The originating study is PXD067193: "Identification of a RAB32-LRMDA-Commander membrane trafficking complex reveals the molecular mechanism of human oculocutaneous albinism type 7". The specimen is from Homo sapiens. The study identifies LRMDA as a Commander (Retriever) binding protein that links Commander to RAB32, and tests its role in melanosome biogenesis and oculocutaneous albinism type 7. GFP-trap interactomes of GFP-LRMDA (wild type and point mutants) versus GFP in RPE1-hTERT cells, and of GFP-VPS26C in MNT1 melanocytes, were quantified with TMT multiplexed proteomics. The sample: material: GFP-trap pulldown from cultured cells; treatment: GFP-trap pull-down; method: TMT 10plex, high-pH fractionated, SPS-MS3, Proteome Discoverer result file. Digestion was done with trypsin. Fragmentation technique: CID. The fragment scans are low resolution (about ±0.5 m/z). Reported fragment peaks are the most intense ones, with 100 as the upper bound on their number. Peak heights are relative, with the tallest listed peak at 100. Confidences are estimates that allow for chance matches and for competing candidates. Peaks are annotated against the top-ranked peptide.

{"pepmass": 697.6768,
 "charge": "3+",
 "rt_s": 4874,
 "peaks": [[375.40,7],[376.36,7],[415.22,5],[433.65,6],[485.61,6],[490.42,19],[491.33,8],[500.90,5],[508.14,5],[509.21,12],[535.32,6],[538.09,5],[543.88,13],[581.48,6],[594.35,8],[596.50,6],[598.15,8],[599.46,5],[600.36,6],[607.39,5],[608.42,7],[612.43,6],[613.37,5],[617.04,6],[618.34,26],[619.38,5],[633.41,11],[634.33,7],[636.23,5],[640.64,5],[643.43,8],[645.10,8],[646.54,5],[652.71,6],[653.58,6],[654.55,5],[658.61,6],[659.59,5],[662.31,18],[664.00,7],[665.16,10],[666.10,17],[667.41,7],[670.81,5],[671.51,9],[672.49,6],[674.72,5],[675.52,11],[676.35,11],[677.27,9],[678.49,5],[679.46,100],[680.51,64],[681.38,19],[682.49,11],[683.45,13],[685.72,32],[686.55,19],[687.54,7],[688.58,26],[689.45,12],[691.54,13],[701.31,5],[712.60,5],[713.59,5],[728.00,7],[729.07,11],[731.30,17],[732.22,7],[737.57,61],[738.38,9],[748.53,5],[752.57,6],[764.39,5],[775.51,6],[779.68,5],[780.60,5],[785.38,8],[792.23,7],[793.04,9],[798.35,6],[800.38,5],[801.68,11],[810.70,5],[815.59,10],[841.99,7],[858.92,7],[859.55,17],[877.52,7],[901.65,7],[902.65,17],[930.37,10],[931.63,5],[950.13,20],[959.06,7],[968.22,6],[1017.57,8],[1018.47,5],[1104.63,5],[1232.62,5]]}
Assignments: 375.40 is y3+, 490.42 is y4+, 618.34 is y5+, 731.30 is y6+, 859.55 is y7+, 701.31 is b4+, 815.59 is b5+, 930.37 is b6+, 1017.57 is b7+, 1104.63 is b8+, 1232.62 is b9+, 737.57 is b11++, 801.68 is b12++, 902.65 is b14++, 600.36 is y5-H2O+, 683.45 is b4-H2O+, 543.88 is b8-H2O++, 950.13 is b15-H2O++, 491.33 is y4+ isotope, 619.38 is y5+ isotope, 732.22 is y6+ isotope, 1018.47 is b7+ isotope
Potential peptides:
* [TMT6plex]-EDNLNDSSQQLQDSLR	0.99
Theoretical neutral mass: 2090.0079 Da
Precursor mass error: +0.3 ppm
Source protein: ELKS/Rab6-interacting/CAST family member 1 (ERC1, Q8IUD2)
Location: 818-833
Taxon: Homo sapiens